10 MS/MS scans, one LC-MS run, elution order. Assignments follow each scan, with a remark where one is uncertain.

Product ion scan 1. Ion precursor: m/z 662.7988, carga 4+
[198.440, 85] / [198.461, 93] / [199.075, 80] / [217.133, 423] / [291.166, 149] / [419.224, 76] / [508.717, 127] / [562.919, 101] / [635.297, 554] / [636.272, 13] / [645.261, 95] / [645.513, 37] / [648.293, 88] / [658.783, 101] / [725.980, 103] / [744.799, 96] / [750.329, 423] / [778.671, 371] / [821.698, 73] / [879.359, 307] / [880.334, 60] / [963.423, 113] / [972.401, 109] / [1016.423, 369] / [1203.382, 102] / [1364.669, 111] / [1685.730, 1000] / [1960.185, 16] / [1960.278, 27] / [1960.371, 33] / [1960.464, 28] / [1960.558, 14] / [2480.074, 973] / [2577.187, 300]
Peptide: APFSAHQSHPTSQQQHEN[Deamidated]SEQGSK [90%]
Modifications: deamidation on N18
Share of listed intensity explained: 60%
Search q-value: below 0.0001
Stretches of unproven order: A1-P2, F3-H9, P10-Q15, S19-E20, G22-K24
Marked peaks: y3 at 291.166; y4 at 419.224; y9²⁺ at 508.717; y6 at 635.297; y7 at 750.329; y8 at 879.359; y9 at 1016.423; y15 at 1685.730; y22 at 2480.074

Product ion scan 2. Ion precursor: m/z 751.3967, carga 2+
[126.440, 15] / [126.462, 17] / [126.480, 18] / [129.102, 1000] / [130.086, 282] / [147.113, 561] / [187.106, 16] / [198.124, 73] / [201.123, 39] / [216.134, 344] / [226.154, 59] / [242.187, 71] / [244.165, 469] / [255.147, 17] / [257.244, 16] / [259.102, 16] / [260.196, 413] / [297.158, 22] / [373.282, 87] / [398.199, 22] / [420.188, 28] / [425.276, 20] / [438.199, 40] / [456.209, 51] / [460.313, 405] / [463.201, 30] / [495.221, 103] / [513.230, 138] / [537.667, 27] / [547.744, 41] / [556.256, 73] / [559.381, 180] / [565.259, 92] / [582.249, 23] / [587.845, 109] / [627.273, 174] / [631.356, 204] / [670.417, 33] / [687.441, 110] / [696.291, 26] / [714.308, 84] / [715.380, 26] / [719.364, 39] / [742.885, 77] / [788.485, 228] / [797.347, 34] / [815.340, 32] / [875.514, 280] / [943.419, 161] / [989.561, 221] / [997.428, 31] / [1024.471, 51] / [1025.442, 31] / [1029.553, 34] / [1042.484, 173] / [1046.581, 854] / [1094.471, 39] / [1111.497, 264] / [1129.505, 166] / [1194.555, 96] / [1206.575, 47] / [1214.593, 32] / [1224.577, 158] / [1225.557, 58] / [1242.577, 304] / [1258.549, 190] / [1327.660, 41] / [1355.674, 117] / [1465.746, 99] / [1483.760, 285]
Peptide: [Glu->pyro-Glu]-EESKGNSTQVSLIK [70%]
Marked peaks: y1-H2O at 129.102; y1-NH3 at 130.086; y1 at 147.113; int VS at 187.106; int SK-H2O at 198.124; int SL at 201.123; int SK at 216.134; y2-H2O at 242.187; int GNS at 259.102; y2 at 260.196; y3 at 373.282; b4-H2O at 438.199; b4 at 456.209; y4 at 460.313; b9-H2O²⁺ at 463.201; b5-H2O at 495.221; b5 at 513.230; b11-H2O²⁺ at 556.256; y5 at 559.381; b11²⁺ at 565.259; y11²⁺ at 587.845; b6 at 627.273; y12²⁺ at 631.356; y6-NH3 at 670.417; y6 at 687.441; b7-H2O at 696.291; b7 at 714.308; precursor-NH3²⁺ at 742.885; y7 at 788.485; b8-H2O at 797.347; b8 at 815.340; y8 at 875.514; b9 at 943.419; y9 at 989.561; b10-H2O at 1024.471; b10-NH3 at 1025.442; y10-NH3 at 1029.553; b10 at 1042.484; y10 at 1046.581; b11-H2O at 1111.497; b11 at 1129.505; a12 at 1214.593; b12-H2O at 1224.577; b12-NH3 at 1225.557; b12 at 1242.577; b13 at 1355.674

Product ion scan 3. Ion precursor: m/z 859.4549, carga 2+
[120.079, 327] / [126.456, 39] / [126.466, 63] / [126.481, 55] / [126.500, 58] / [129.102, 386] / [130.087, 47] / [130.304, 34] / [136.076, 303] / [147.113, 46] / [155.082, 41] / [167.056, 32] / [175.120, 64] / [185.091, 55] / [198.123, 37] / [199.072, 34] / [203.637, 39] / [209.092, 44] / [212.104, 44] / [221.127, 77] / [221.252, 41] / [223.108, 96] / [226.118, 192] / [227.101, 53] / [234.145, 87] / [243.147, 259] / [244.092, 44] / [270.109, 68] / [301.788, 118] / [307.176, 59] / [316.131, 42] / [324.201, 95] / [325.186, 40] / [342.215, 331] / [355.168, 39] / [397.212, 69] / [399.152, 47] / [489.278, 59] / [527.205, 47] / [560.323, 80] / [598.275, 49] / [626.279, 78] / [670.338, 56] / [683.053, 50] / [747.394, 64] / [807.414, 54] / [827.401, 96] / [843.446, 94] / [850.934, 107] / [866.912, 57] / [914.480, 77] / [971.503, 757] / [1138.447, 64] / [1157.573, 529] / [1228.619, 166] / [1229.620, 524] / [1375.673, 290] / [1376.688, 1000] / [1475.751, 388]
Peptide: NKVFAWGAGQQGQLGR picked at isotope +1 [99%]
Modifications: none
Share of listed intensity explained: 47%
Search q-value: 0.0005
Stretches of unproven order: N1-K2, G9-G15
Marked peaks: immonium F at 120.079; y1 at 175.120; b2-NH3 at 226.118; b2 at 243.147; b3-H2O at 324.201; b3-NH3 at 325.186; b3 at 342.215; b4 at 489.278; b5 at 560.323; y8 at 843.446; y9 at 914.480; y10 at 971.503; y11 at 1157.573; y12 at 1228.619; y12 isotope at 1229.620; y13 at 1375.673

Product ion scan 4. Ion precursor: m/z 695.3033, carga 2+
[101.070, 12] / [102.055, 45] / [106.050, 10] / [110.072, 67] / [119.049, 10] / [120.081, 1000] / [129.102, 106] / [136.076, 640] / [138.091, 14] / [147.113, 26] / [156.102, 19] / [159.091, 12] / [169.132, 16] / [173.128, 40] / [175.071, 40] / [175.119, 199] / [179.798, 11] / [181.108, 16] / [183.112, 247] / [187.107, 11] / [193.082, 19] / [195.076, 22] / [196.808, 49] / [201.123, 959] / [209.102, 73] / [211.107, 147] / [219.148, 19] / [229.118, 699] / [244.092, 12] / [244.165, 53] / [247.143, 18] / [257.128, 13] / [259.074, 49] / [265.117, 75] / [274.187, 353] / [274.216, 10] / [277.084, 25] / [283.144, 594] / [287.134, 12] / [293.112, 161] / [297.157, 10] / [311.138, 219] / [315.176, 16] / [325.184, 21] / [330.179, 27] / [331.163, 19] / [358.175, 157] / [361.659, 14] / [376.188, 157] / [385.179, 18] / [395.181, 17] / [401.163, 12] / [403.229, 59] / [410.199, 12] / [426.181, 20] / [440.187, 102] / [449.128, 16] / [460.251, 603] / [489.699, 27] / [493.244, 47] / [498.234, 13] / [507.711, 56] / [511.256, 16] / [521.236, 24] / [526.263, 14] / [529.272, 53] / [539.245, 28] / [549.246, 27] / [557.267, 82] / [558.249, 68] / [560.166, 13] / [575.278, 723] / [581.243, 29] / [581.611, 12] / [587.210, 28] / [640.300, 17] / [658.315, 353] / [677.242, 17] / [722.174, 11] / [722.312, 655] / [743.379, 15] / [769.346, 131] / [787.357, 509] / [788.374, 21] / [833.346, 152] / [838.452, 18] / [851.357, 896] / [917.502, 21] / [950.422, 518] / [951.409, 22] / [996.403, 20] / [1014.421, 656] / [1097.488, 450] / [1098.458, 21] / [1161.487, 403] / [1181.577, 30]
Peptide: EVFYEM[Oxidation]N[Deamidated]GEVR [99%]
Modifications: oxidation on M6 and deamidation on N7
Share of listed intensity explained: 87%
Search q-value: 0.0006
Stretches of unproven order: E1-V2
Marked peaks: a1 at 102.055; immonium F at 120.081; immonium Y at 136.076; y1 at 175.119; a2 at 201.123; b2-H2O at 211.107; int VF-CO at 219.148; b2 at 229.118; int VF at 247.143; int EM[Oxidation]-H2O at 259.074; int YE-CO at 265.117; y2 at 274.187; int EM[Oxidation] at 277.084; int FY-CO at 283.144; int YE at 293.112; int FY at 311.138; b3-H2O at 358.175; y6²⁺ at 361.659; b3 at 376.188; y3 at 403.229; y7²⁺ at 426.181; y4 at 460.251; y8²⁺ at 507.711; a4 at 511.256; b4-H2O at 521.236; b4 at 539.245; y9-CH4SO²⁺ at 549.246; y5-H2O at 557.267; y5-NH3 at 558.249; y5 at 575.278; y9²⁺ at 581.243; y6-CH4SO at 658.315; y6 at 722.312; y7-CH4SO at 787.357; y7-H2O at 833.346; y7 at 851.357; y8-CH4SO at 950.422; y8-H2O at 996.403; y8 at 1014.421; y9-CH4SO at 1097.488; y9 at 1161.487

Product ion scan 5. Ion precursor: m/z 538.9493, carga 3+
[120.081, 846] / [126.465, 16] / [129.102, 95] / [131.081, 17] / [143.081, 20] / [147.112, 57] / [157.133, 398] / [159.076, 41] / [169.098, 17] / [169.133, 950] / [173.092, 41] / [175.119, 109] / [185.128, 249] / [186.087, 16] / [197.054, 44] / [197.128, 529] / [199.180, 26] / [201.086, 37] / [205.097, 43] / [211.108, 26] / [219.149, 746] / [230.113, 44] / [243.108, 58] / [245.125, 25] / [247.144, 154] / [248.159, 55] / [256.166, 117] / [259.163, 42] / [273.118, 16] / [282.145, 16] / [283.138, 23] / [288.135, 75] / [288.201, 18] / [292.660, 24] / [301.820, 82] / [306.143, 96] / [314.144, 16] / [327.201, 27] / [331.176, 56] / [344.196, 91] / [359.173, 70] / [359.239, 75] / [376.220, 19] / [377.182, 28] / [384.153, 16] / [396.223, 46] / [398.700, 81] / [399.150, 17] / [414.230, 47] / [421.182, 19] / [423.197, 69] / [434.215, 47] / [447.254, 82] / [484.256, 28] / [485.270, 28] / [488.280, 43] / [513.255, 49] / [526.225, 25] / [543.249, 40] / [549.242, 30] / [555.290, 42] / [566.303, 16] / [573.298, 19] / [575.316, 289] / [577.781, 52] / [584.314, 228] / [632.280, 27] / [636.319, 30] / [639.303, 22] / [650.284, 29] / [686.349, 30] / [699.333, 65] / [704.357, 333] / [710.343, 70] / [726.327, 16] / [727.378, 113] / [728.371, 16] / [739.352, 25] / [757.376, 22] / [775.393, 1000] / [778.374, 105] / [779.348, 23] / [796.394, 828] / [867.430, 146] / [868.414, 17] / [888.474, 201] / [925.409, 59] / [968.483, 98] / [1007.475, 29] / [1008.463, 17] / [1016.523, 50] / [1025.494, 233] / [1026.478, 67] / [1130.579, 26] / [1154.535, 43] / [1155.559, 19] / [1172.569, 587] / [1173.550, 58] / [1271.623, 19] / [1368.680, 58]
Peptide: VFPVFGTAPDHAQTK [99%]
Modifications: none
Share of listed intensity explained: 60%
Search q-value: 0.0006
Stretches of unproven order: V1-F2
Marked peaks: immonium F at 120.081; y1-H2O at 129.102; int GT-CO at 131.081; y1 at 147.112; int GT at 159.076; int AP at 169.098; int PV-CO at 169.133; int TA at 173.092; int PV at 197.128; int FG at 205.097; a2 at 219.149; int QT at 230.113; int FP at 245.125; b2 at 247.144; y2 at 248.159; int FGT-H2O at 288.135; y5²⁺ at 292.660; int FGT at 306.143; b3 at 344.196; y3 at 376.220; int FGTA at 377.182; y7²⁺ at 398.700; int APDH at 421.182; y8²⁺ at 434.215; y4 at 447.254; y10²⁺ at 513.255; int PDHAQ at 549.242; y5-H2O at 566.303; int PVFGTA at 573.298; y11-H2O²⁺ at 577.781; y5 at 584.314; y12²⁺ at 636.319; int PDHAQT at 650.284; y6 at 699.333; y7-H2O at 778.374; y7 at 796.394; y8 at 867.430; y9 at 968.483; y10-H2O at 1007.475; y10-NH3 at 1008.463; y10 at 1025.494; y11 at 1172.569; y12 at 1271.623; y13 at 1368.680

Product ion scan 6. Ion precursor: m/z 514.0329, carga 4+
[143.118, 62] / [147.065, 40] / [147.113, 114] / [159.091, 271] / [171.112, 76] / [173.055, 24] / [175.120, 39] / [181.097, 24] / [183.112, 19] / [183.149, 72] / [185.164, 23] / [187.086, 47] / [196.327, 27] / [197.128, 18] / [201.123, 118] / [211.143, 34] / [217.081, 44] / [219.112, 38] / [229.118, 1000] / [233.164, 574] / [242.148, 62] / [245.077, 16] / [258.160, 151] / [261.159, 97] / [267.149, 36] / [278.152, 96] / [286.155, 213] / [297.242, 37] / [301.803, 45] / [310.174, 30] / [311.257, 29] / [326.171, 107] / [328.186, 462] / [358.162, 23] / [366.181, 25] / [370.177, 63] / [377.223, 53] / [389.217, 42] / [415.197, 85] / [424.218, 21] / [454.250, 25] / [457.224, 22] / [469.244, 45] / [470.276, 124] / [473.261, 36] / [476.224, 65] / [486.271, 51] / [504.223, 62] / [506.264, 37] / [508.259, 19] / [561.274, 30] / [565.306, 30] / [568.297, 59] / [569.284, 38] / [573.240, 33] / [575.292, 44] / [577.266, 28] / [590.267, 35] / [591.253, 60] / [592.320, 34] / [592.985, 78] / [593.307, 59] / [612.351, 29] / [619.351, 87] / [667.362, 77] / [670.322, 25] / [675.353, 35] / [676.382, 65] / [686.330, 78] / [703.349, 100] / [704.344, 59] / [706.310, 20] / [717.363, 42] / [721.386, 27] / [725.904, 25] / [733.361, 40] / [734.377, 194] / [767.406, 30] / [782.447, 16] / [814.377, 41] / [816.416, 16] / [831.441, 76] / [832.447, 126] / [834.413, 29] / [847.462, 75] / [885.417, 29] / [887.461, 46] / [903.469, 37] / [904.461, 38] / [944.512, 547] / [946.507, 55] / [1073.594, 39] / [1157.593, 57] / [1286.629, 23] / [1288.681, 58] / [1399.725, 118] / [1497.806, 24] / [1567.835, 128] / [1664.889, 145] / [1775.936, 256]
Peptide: FIQPTGHSLKPLDIEVMK [99%]
Modifications: none
Share of listed intensity explained: 35%
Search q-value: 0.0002
Stretches of unproven order: F1-I2, T5-K10
Marked peaks: y1 at 147.113; a2 at 233.164; b2 at 261.159; y2 at 278.152; y5²⁺ at 310.174; int PLD at 326.171; int DIE at 358.162; y3 at 377.223; b3 at 389.217; b4-NH3 at 469.244; b4 at 486.271; y4 at 506.264; int PLDIE at 568.297; int PTGHSL at 593.307; y5 at 619.351; int PLDIEV at 667.362; y6 at 734.377; y7 at 847.462; y8 at 944.512; y14 at 1567.835; y15 at 1664.889; b16 at 1775.936

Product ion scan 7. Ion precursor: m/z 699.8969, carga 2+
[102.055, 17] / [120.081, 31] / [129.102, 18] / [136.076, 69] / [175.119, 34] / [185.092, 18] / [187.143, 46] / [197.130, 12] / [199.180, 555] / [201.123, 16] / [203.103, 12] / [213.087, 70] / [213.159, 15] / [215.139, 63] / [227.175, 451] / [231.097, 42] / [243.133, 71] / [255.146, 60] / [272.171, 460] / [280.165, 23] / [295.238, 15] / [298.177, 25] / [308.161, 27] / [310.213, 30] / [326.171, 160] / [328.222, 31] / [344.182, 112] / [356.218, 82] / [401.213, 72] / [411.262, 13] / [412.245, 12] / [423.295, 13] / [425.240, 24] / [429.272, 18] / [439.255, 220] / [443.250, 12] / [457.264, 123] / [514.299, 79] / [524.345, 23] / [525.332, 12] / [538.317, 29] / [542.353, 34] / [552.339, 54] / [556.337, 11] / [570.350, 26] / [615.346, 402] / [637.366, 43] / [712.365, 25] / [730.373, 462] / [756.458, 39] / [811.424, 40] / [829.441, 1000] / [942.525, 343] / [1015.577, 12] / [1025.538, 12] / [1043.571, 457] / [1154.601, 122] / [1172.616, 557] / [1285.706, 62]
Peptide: ILETIVDTIEPR [99%]
Modifications: none
Share of listed intensity explained: 93%
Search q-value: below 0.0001
Stretches of unproven order: none
Marked peaks: immonium E at 102.055; y1 at 175.119; int TI-CO at 187.143; int TI-H2O at 197.130; a2 at 199.180; int ET-CO at 203.103; int ET-H2O at 213.087; int IV at 213.159; int TI at 215.139; b2 at 227.175; int ET at 231.097; int LE at 243.133; y2-NH3 at 255.146; y2 at 272.171; int LET-H2O at 326.171; a3 at 328.222; int LET at 344.182; b3 at 356.218; y3 at 401.213; a4 at 429.272; b4-H2O at 439.255; int ETIV at 443.250; b4 at 457.264; y4 at 514.299; a5 at 542.353; b5-H2O at 552.339; b5 at 570.350; y5 at 615.346; y6-H2O at 712.365; y6 at 730.373; y7-H2O at 811.424; y7 at 829.441; y8 at 942.525; y9 at 1043.571; y10-H2O at 1154.601; y10 at 1172.616; y11 at 1285.706

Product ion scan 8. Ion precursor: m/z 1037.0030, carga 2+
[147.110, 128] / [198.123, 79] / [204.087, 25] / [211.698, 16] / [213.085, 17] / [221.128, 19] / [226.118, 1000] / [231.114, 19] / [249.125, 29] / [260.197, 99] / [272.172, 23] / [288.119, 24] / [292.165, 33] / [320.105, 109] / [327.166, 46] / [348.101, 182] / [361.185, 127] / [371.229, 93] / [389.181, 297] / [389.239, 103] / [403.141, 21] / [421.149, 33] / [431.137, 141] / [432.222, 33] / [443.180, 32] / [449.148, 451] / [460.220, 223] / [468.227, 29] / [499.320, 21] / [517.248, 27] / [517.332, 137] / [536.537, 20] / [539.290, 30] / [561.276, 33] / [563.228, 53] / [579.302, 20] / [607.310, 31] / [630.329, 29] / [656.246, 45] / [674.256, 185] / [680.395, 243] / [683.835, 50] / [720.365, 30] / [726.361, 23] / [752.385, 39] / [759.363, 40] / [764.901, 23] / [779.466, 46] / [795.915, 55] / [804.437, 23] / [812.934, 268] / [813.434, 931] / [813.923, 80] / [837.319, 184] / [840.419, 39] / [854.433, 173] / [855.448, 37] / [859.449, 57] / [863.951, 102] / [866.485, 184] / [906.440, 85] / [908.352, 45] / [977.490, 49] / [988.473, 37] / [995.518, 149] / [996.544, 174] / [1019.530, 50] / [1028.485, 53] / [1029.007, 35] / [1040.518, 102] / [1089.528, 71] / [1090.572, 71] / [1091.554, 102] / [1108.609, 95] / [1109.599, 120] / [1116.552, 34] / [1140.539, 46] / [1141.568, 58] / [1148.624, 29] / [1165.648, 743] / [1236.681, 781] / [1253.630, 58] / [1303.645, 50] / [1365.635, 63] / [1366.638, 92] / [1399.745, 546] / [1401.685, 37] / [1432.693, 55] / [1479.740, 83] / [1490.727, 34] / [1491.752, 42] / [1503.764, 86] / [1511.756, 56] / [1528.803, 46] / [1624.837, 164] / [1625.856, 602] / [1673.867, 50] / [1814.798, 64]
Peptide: C[Pyro-carbamidomethyl]GFTPQYAGLESVYKEIK [70%]
Marked peaks: y1 at 147.110; int PQ-CO at 198.123; int FT-CO at 221.128; int PQ at 226.118; int FT-H2O at 231.114; int FT at 249.125; y2 at 260.197; int YK at 292.165; a3 at 320.105; int TPQ at 327.166; b3 at 348.101; y3-H2O at 371.229; int PQY at 389.181; y3 at 389.239; b4-H2O at 431.137; b4 at 449.148; int PQYA at 460.220; y4-H2O at 499.320; y4 at 517.332; b6-H2O at 656.246; b6 at 674.256; y5 at 680.395; y6 at 779.466; y14²⁺ at 812.934; b7 at 837.319; y7 at 866.485; b8 at 908.352; precursor-NH3²⁺ at 1028.485; y9 at 1108.609; y10-NH3 at 1148.624; y10 at 1165.648; y11 at 1236.681; y12 at 1399.745; y14 at 1624.837

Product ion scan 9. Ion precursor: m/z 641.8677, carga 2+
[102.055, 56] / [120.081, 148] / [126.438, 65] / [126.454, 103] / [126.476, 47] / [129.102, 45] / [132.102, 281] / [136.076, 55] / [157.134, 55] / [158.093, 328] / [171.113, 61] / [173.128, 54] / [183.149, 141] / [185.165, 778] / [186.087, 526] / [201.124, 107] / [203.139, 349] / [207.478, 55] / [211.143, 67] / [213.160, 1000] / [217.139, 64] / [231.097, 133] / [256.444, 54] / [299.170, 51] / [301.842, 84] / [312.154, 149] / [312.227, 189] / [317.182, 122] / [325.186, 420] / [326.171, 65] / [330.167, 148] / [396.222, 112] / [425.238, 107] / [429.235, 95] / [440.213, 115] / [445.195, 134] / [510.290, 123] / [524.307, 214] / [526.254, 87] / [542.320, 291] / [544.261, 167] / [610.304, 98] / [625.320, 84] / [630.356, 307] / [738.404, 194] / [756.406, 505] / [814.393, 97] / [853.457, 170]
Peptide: VIVTEVDPINAL [99%]
Modifications: none
Share of listed intensity explained: 82%
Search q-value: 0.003
Stretches of unproven order: V1-I2, T4-E5, V6-D7
Marked peaks: immonium E at 102.055; y1 at 132.102; int NA-CO at 158.093; int VT-CO at 173.128; int PI-CO at 183.149; a2 at 185.165; int NA at 186.087; int VT at 201.124; y2 at 203.139; int PI at 211.143; b2 at 213.160; int TE at 231.097; y3-H2O at 299.170; int VDP at 312.154; b3 at 312.227; y3 at 317.182; int PIN at 325.186; int DPI at 326.171; int VTE at 330.167; int PINA at 396.222; int VDPI at 425.238; int VTEV at 429.235; int DPIN at 440.213; int TEVD at 445.195; y5-NH3 at 510.290; b5-H2O at 524.307; b5 at 542.320; y6-NH3 at 625.320; b7-H2O at 738.404; b7 at 756.406; b8 at 853.457

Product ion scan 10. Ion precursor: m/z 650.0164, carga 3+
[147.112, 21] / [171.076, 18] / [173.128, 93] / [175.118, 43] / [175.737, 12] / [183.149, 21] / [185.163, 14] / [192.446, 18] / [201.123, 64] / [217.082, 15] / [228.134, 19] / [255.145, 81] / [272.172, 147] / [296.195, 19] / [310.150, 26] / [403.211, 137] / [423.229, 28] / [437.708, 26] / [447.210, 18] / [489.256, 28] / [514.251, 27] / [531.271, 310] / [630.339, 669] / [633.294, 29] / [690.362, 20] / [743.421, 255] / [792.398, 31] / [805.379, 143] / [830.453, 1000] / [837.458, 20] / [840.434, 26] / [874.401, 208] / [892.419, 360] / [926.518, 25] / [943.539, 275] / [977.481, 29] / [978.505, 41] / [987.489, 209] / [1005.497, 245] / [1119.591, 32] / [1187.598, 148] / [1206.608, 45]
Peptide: ATHLD[Dehydrated]GLDSLLSIVQMPR [65%] or ATHLDGLD[Dehydrated]SLLSIVQMPR [20%]
Same sequence; the site is what is uncertain.
Marked peaks for the leading candidate: int SL-CO at 173.128; y1 at 175.118; int SL at 201.123; int VQ at 228.134; y2-NH3 at 255.145; y2 at 272.172; b3 at 310.150; y3 at 403.211; b4 at 423.229; b9-H2O²⁺ at 437.708; y4-NH3 at 514.251; y4 at 531.271; y5 at 630.339; b7 at 690.362; y6 at 743.421; b8 at 805.379; y7 at 830.453; b9-H2O at 874.401; b9 at 892.419; y8-NH3 at 926.518; y8 at 943.539; b10-H2O at 987.489; b10 at 1005.497; b12-H2O at 1187.598

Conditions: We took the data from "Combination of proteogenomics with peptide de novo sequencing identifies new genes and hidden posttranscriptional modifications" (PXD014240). Origin (species): Sordaria macrospora. Recorded for this sample: strain: R19027 (wild type); genotype: wild type; genome: PRJNA391581; material: mycelium; time: 7 days; medium: BMM liquid medium; method: trypsin digestion, pH 8. Proteolysis was carried out with trypsin.